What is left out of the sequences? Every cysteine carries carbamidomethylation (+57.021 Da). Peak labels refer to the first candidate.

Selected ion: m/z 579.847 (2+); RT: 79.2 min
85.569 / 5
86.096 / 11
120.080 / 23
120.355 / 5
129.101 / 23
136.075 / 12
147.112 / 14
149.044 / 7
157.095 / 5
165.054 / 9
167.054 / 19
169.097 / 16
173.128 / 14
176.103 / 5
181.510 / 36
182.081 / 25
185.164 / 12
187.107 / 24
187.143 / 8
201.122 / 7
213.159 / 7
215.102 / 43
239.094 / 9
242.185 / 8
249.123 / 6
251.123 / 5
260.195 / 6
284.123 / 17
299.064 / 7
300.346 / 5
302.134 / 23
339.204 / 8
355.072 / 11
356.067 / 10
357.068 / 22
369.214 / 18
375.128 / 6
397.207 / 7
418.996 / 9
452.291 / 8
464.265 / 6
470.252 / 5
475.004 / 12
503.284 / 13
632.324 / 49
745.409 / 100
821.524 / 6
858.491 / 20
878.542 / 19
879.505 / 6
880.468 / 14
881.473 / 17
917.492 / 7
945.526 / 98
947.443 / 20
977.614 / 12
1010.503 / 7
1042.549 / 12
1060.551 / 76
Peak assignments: y1 +Y = 182.081, y8 = 917.492, b2 +LK = 242.185, b7 = 821.524, b8 +G = 878.542, b9 +V = 977.614, imm L/I = 86.096, imm Y = 136.075
Candidate: LKPQLLQGVY
Conf.: toss-up, 55%
Competing matches: another sequence or form (toss-up, 45%)
Neutral mass: 1157.679 Da

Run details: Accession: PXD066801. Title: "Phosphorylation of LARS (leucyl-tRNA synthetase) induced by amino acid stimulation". The specimen is from Homo sapiens. The study asks which post-translational modifications leucyl-tRNA synthetase (LARS) acquires when cells are stimulated with amino acids, linked to its lysosomal, mTORC1-activating role. FLAG-tagged LARS expressed in HEK293T cells was affinity-purified after 24 h amino acid starvation or after 1 h amino acid restimulation, and the LARS gel band was analysed for phosphorylation. Sample details: strain: HEK293T; material: cells; genotype: overexpression of FLAG-tagged LARS; extract: anti-FLAG affinity purification, in-gel digest of LARS band. Digest: trypsin. Data acquired on Orbitrap Eclipse.